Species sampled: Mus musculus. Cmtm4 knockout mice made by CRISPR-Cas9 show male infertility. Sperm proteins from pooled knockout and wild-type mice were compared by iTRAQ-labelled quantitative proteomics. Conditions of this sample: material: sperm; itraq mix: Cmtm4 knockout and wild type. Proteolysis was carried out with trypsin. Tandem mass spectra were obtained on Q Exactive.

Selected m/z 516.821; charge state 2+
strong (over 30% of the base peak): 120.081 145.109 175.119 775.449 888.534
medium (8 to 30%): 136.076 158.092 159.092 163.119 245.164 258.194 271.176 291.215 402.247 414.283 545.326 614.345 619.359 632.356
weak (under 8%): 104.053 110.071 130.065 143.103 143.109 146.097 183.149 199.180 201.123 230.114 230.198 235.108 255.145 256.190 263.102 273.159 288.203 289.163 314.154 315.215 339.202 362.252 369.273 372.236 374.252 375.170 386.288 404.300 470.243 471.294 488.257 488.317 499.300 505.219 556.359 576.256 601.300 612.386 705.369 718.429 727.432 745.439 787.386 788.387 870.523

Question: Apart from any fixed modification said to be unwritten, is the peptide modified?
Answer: Yes, an iTRAQ 4-plex tag on the N-terminus.

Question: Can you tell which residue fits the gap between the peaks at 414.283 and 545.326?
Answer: For a gap of 131.043, the match is methionine (M), with residue mass 131.040.

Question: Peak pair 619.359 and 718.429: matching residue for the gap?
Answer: The gap comes to 99.070. The residue that fits is valine (V), residue mass 99.068.

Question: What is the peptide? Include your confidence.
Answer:
* (itraq4)-IGVMSLIR [0.99]

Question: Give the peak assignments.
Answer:
* 104.053 = M immonium
* 145.109 = intact tag
* 158.092 = y1-NH3
* 175.119 = y1
* 230.198 = a1
* 258.194 = b1
* 271.176 = y2-NH3
* 288.203 = y2
* 315.215 = b2
* 375.170 = int GVMS
* 386.288 = a3
* 414.283 = b3
* 471.294 = y4-NH3
* 488.317 = y4
* 545.326 = b4
* 614.345 = b5-H2O
* 619.359 = y5
* 632.356 = b5
* 718.429 = y6
* 727.432 = b6-H2O
* 745.439 = b6
* 775.449 = y7